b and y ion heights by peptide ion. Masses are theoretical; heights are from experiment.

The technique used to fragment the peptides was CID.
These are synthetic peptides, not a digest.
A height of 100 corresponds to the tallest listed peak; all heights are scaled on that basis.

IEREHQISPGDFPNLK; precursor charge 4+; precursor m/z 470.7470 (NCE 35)
-----
993.511;0.13 "b8"
906.479;0.16 "b7"
887.462;0.08 "y8"
819.423;0.01 "y14++"
810.892;0.46 "b14++"
793.395;0.15 "b6"
790.409;0.42 "y7"
753.870;0.08 "b13++"
741.373;0.06 "y13++"
733.388;1.27 "y6"
705.344;13.98 "b12++"
665.337;0.63 "b5"
631.810;100.00 "b11++"
618.361;5.77 "y5"
608.322;0.29 "y11++"
589.632;0.76 "y15+++"
578.625;1.18 "b15+++"
574.296;9.94 "b10++"
545.786;0.24 "b9++"
540.930;0.85 "b14+++"
528.278;0.26 "b4"
502.916;0.79 "b13+++"
497.259;13.64 "b8++"
494.584;0.05 "y13+++"
487.751;0.89 "y9++"
471.293;0.16 "y4"
451.570;2.11 "y12+++"
444.235;1.67 "y8++"
421.542;16.55 "b11+++"
399.235;0.45 "b3"
397.201;1.21 "b6++"
383.200;3.52 "b10+++"
374.240;5.83 "y3"
367.198;3.40 "y6++"
364.193;1.12 "b9+++"
333.172;0.54 "b5++"
331.842;1.17 "b8+++"
309.684;7.59 "y5++"
302.831;0.26 "b7+++"
265.137;0.02 "b6+++"
264.642;0.02 "b4++"
260.197;4.39 "y2"
243.134;0.43 "b2"
236.150;7.11 "y4++"
200.121;0.29 "b3++"
147.113;0.82 "y1"
-----

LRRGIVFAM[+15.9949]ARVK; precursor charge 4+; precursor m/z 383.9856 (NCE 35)
-----
842.536;0.07 "b7"
838.460;0.23 "y7"
710.422;0.07 "y12++"
695.468;0.49 "b6"
691.392;0.88 "y6"
644.377;0.57 "b11++"
632.371;0.34 "y11++"
620.355;4.19 "y5"
596.399;5.69 "b5"
566.326;1.30 "b10++"
554.321;1.21 "y10++"
530.808;9.39 "b9++"
525.810;26.59 "y9++"
483.315;11.36 "b4"
473.950;7.51 "y12+++"
473.319;21.91 "y4"
469.268;79.59 "y8++"
462.943;40.58 "b12+++"
457.290;100.00 "b8++"
429.920;79.10 "b11+++"
426.294;0.86 "b3"
421.917;53.61 "y11+++"
421.772;53.61 "b7++"
419.734;7.93 "y7++"
402.282;3.45 "y3"
377.887;12.98 "b10+++"
354.208;3.34 "b9+++"
350.876;3.02 "y9+++"
348.237;20.68 "b6++"
346.200;6.26 "y6++"
313.181;2.86 "y8+++"
310.681;5.85 "y5++"
298.703;2.15 "b5++"
280.158;0.79 "y7+++"
270.192;3.03 "b2"
246.181;2.25 "y2"
242.161;3.32 "b4++"
237.163;1.59 "y4++"
232.494;0.31 "b6+++"
231.135;0.28 "y6+++"
213.650;3.04 "b3++"
207.456;0.12 "y5+++"
201.645;0.72 "y3++"
199.471;1.10 "b5+++"
147.113;6.74 "y1"
142.769;1.70 "b3+++"
-----

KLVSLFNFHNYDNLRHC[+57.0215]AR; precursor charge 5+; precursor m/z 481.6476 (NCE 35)
-----
1200.652;0.03 "b10"
1138.561;0.19 "y18++"
1115.552;0.04 "b18++"
1086.609;0.05 "b9"
1041.501;0.03 "y8"
1032.484;0.11 "y16++"
949.551;0.54 "b8"
932.426;1.74 "y14++"
931.489;1.38 "b15++"
926.474;0.13 "y7"
858.892;0.93 "y13++"
853.438;0.56 "b14++"
812.431;0.29 "y6"
802.482;5.58 "b7"
801.871;3.86 "y12++"
796.896;1.52 "b13++"
759.376;2.01 "y18+++"
739.875;14.14 "b12++"
728.337;17.31 "y11++"
721.682;5.07 "y17+++"
720.358;3.10 "b17+++"
699.347;2.60 "y5"
688.659;78.03 "y16+++"
667.015;14.38 "b16+++"
659.807;39.38 "y10++"
659.648;39.38 "y15+++"
621.328;12.67 "b15+++"
602.786;18.48 "y9++"
543.246;14.72 "y4"
541.371;100.00 "b5"
531.600;6.45 "b13+++"
521.254;12.15 "y8++"
493.586;10.25 "b12+++"
463.741;55.08 "y7++"
455.243;28.05 "b11+++"
440.207;11.58 "y10+++"
428.287;41.63 "b4"
406.719;9.95 "y6++"
406.187;9.23 "y3"
402.193;9.97 "y9+++"
401.745;12.79 "b7++"
350.177;7.42 "y5++"
344.723;6.03 "b6++"
341.255;9.90 "b3"
309.496;20.13 "y7+++"
272.126;5.32 "y4++"
271.482;3.12 "y6+++"
271.189;3.12 "b5++"
246.156;2.47 "y2"
242.186;4.09 "b2"
214.647;6.44 "b4++"
175.119;9.46 "y1"
171.131;1.32 "b3++"
-----

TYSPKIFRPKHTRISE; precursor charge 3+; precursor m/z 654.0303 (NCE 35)
-----
1218.699;0.21 "b10"
1123.633;0.06 "y9"
1090.604;0.08 "b9"
993.552;0.43 "b8"
967.532;4.10 "y8"
930.018;3.05 "y15++"
907.015;2.40 "b15++"
870.479;0.25 "y7"
863.499;0.36 "b14++"
848.486;74.41 "y14++"
837.451;0.75 "b7"
806.957;3.57 "b13++"
804.970;100.00 "y13++"
756.444;11.58 "y12++"
742.384;2.04 "y6"
692.396;26.15 "y11++"
690.382;1.20 "b6"
678.383;0.50 "b11++"
635.854;17.76 "y10++"
609.853;2.41 "b10++"
605.325;5.33 "y5"
577.298;0.97 "b5"
562.320;2.68 "y9++"
545.806;1.72 "b9++"
497.279;2.76 "b8++"
484.270;1.71 "y8++"
449.203;0.43 "b4"
419.229;0.20 "b7++"
371.696;1.75 "y6++"
352.150;2.28 "b3"
348.177;0.15 "y3"
303.166;0.10 "y5++"
289.153;0.19 "b5++"
265.118;4.61 "b2"
235.092;0.20 "y2"
-----

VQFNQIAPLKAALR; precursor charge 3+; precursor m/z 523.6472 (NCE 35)
-----
1080.689;0.02 "y10"
1011.562;0.07 "b9"
952.630;0.23 "y9"
898.478;0.04 "b8"
839.546;0.61 "y8"
801.425;1.44 "b7"
768.509;1.25 "y7"
735.433;4.35 "y13++"
730.388;0.70 "b6"
697.911;0.18 "b13++"
671.456;100.00 "y6"
671.404;100.00 "y12++"
641.369;0.13 "b12++"
617.304;0.63 "b5"
597.870;5.61 "y11++"
570.332;0.45 "b10++"
558.372;0.44 "y5"
540.848;1.45 "y10++"
489.246;0.49 "b4"
476.819;2.45 "y9++"
430.277;0.73 "y4"
420.277;5.52 "y8++"
384.758;4.09 "y7++"
375.203;1.36 "b3"
359.240;0.25 "y3"
336.232;0.10 "y6++"
288.203;0.11 "y2"
279.690;0.17 "y5++"
228.134;8.17 "b2"
180.124;0.01 "y3++"
175.119;0.11 "y1"
-----

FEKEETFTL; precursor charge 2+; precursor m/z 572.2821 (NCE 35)
-----
1012.462;24.69 "b8"
996.488;2.98 "y8"
911.415;64.40 "b7"
867.446;49.39 "y7"
764.346;25.05 "b6"
739.351;4.23 "y6"
663.298;23.78 "b5"
610.308;2.42 "y5"
534.256;5.50 "b4"
506.735;100.00 "b8++"
481.266;9.69 "y4"
456.211;6.37 "b7++"
434.227;0.47 "y7++"
405.213;5.93 "b3"
382.677;2.88 "b6++"
380.218;8.29 "y3"
332.153;1.07 "b5++"
277.118;21.97 "b2"
233.150;37.50 "y2"
-----

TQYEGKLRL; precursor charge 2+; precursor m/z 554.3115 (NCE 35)
-----
1006.568;0.45 "y8"
976.521;0.17 "b8"
878.509;100.00 "y7"
820.420;3.53 "b7"
715.446;35.25 "y6"
707.336;2.15 "b6"
586.404;39.92 "y5"
579.241;1.09 "b5"
529.382;5.63 "y4"
522.219;8.84 "b4"
503.788;11.43 "y8++"
488.764;41.26 "b8++"
439.758;40.62 "y7++"
410.714;0.28 "b7++"
401.287;13.98 "y3"
393.177;11.97 "b3"
358.227;1.47 "y6++"
354.172;0.21 "b6++"
288.203;9.23 "y2"
265.195;1.77 "y4++"
230.114;37.67 "b2"
-----